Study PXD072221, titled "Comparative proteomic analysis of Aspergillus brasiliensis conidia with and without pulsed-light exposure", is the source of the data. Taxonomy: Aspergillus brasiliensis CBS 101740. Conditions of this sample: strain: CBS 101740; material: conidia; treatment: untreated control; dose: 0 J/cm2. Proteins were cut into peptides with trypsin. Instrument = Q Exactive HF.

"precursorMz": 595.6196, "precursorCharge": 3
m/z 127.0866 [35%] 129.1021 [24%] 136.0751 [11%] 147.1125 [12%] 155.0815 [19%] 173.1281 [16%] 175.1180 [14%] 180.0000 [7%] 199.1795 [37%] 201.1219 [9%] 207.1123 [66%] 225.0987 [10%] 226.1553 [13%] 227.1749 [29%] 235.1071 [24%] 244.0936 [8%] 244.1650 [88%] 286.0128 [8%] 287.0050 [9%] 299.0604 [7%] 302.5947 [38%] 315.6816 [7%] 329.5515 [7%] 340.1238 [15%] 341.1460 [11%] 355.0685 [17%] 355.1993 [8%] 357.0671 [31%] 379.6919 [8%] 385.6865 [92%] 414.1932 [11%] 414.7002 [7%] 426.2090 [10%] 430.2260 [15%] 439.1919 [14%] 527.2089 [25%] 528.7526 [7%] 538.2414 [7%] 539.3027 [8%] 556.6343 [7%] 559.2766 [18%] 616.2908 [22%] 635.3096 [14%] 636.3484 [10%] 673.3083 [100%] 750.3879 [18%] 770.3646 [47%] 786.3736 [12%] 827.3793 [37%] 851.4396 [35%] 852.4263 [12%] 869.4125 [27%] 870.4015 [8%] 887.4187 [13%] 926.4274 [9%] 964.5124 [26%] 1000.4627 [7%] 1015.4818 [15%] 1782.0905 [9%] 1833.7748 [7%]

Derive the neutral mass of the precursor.
That works out to 1783.837 Da: (m/z − 1.00728) × 3.

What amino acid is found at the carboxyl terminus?
Lysine, i.e. K.

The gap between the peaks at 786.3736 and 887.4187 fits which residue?
It works out to 101.0451, which fits threonine (T) (residue mass 101.0477).

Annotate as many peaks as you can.
127.0866: internal GP-CO, 129.1021: y1-H2O+, 147.1125: y1+, 155.0815: internal GP, 207.1123: a2+, 225.0987: internal SH, 226.1553: y2-H2O+, 235.1071: b2+, 244.0936: internal GGE, 244.1650: y2+, 340.1238: internal SHD, 341.1460: internal PGGE, 355.1993: y3-H2O+, 385.6865: y8++, 414.1932: y9++, 430.2260: y4+, 439.1919: internal VSHD, 527.2089: internal PGGEGE, 559.2766: y5+, 616.2908: y6+, 673.3083: y7+, 770.3646: y8+, 786.3736: b7+, 827.3793: y9+, 869.4125: b8-H2O+, 887.4187: b8+, 1015.4818: b10+

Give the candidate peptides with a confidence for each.
SFVSHDLTAGPGGEGEPK - 99%

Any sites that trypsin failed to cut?
Missed cleavages: none.

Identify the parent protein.
Eukaryotic translation initiation factor 3 subunit B (PRT1, A0A1L9UT52), residues 287 to 304.

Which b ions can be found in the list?
b2, b7, b8 and b10.

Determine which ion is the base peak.
The ion y7+ gives the peak at m/z 673.3083; it corresponds to the last 7 residues (GGEGEPK), charge 1+.